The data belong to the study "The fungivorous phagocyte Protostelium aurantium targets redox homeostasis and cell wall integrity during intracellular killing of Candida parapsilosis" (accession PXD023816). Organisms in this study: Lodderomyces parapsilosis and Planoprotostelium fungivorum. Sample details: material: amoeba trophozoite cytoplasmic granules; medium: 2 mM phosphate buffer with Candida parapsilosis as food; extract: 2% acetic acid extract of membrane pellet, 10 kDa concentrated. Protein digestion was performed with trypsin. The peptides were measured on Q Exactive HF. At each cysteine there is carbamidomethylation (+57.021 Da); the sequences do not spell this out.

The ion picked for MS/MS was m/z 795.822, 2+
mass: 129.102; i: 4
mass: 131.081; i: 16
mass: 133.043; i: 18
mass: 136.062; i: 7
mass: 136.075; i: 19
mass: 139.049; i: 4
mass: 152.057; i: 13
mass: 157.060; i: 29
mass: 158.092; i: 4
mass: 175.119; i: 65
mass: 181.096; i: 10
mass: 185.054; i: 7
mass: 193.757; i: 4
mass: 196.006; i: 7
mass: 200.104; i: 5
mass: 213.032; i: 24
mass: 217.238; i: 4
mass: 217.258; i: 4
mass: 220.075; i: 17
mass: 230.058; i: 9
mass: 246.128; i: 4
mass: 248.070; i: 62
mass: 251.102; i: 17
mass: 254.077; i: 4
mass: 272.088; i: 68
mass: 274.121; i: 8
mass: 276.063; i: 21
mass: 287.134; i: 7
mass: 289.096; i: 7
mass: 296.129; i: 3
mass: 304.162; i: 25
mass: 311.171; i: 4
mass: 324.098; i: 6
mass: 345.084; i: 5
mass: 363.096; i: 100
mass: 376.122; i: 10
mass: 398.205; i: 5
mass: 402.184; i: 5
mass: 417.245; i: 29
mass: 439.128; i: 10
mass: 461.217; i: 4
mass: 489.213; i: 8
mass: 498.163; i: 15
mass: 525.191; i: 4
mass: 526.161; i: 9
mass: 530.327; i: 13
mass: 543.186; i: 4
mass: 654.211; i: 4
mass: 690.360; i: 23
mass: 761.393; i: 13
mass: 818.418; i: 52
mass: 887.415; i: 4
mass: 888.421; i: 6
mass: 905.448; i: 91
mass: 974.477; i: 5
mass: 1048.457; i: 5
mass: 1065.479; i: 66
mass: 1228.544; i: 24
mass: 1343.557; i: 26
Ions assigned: 133.043 -> immonium C(cam) | 136.075 -> immonium Y | 158.092 -> y_1-NH3 | 175.119 -> y_1 | 220.075 -> a_2 | 230.058 -> b_2-H2O | 246.128 -> internal CI-CO | 248.070 -> b_2 | 274.121 -> internal CI | 276.063 -> internal CD | 287.134 -> y_2-NH3 | 289.096 -> internal GAC | 304.162 -> y_2 | 324.098 -> internal YC | 345.084 -> b_3-H2O | 363.096 -> b_3 | 417.245 -> y_3 | 439.128 -> internal CDY | 498.163 -> a_4 | 526.161 -> b_4 | 530.327 -> y_4 | 690.360 -> y_5 | 761.393 -> y_6 | 818.418 -> y_7 | 888.421 -> y_8-NH3 | 905.448 -> y_8 | 1048.457 -> y_9-NH3 | 1065.479 -> y_9 | 1228.544 -> y_10 | 1343.557 -> y_11
ID: SCDYCSGACIIER, near certain, 99%
Calculated mass: 1589.6272 Da
Bond coverage: 11 of 12
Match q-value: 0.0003
Source protein: Polymorphic outer membrane protein (PROFUN_03468, A0A2P6MN65)
Residues: 348-360
Protein's organism: Planoprotostelium fungivorum
Observed mass: 1589.629 Da